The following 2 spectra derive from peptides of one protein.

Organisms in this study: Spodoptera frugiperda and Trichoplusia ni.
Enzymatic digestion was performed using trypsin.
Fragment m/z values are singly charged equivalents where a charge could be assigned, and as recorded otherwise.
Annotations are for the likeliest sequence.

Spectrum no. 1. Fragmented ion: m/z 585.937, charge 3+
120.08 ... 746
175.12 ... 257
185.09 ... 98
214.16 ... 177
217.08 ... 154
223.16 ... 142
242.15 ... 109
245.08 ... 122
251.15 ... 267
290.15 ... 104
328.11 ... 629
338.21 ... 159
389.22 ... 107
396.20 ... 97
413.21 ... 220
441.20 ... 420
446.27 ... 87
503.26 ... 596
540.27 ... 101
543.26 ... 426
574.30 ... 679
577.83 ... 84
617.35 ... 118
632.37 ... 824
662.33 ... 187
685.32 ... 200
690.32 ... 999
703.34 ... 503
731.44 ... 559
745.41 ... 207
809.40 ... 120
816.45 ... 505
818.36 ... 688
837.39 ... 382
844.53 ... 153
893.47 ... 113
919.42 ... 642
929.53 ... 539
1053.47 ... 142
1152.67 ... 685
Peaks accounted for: 175.12 is y(1)+ +R; 290.15 is y(2)+ +D; 389.22 is y(3)+ +V; 503.26 is y(4)+ +N; 574.30 is y(5)+ +A; 703.34 is y(6)+ +E; 818.36 is y(7)+ +D; 919.42 is y(8)+ +T; 251.15 is b(2)+ +HL; 543.26 is b(4)+ +YE; 690.32 is b(5)+ +F; 837.39 is b(6)+ +F; 1053.47 is b(8)+ +TD; 685.32 is y(6)-H2O+; 396.20 is b(3)-H2O+; 223.16 is a(2)+; 662.33 is a(5)+; 809.40 is a(6)+; 217.08 is internal TD; 245.08 is internal DE; 120.08 is imm. F
Candidates, best first:
1. HLYEFFTDEANVDR 99%

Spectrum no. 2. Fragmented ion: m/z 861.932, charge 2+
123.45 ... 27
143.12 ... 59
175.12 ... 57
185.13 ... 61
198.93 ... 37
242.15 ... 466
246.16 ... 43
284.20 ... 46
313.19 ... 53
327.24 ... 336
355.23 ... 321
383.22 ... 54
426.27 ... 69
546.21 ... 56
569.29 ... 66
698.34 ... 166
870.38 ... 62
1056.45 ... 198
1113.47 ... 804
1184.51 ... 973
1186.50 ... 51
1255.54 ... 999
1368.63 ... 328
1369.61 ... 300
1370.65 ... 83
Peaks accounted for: 175.12 is y(1)+ +R; 246.16 is y(2)+ +A; 383.22 is y(3)+ +H; 569.29 is y(4)+ +W; 698.34 is y(5)+ +E; 870.38 is y(7)+ +GD; 1056.45 is y(9)+ +GE; 1113.47 is y(10)+ +G; 1184.51 is y(11)+ +A; 1255.54 is y(12)+ +A; 1368.63 is y(13)+ +L; 185.13 is b(2)+ +LA; 242.15 is b(3)+ +G; 355.23 is b(4)+ +I; 327.24 is a(4)+; 284.20 is internal GIL; 313.19 is internal LAAG
Candidates, best first:
1. LAGILAAGGEGDEWHAR 99%

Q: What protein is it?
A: Proteasome activator complex subunit 4B-like (LOC113498779, A0A7E5W289, Trichoplusia ni).